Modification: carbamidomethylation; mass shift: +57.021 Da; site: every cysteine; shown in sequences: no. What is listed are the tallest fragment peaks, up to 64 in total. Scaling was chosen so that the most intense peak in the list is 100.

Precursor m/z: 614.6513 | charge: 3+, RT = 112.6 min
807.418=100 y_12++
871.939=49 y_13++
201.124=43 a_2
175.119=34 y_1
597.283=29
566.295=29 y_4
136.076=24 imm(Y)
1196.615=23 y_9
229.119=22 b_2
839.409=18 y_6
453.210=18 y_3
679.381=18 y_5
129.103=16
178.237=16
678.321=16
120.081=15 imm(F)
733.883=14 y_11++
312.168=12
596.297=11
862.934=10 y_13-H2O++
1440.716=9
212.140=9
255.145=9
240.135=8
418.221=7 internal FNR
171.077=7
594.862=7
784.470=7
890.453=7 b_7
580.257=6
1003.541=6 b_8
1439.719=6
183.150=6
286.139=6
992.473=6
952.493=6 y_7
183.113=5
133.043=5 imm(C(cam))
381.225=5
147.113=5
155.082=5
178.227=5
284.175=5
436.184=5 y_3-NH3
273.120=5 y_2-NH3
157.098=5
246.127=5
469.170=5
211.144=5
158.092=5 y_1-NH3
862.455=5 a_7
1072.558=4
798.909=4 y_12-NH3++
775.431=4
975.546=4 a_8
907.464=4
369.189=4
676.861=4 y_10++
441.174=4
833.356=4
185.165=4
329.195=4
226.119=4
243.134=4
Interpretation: VEFNRPFLCILYDR [0.99]
Error: +1.4 ppm
Backbone bonds with an ion: 11 of 13
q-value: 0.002
Protein: Alpha-1-antiproteinase (SERPINA1, P34955)
Position in protein: 386-399
Species: Bos taurus
Observed mass: 1840.932 Da

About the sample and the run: The sample material stems from Homo sapiens. Sample details: material: nucleus pulposus; clinical group: adolescent idiopathic scoliosis (young, non-degenerated); treatment: ex vivo explant culture with heavy arginine and lysine in hypoxia (1% oxygen); time: 7 days; medium: arginine- and lysine-free alpha-MEM with 10% dialysed FBS, Arg6 and Lys4. Protein cleavage by trypsin. The instrument was Orbitrap Fusion Lumos, and the fragmentation method was HCD.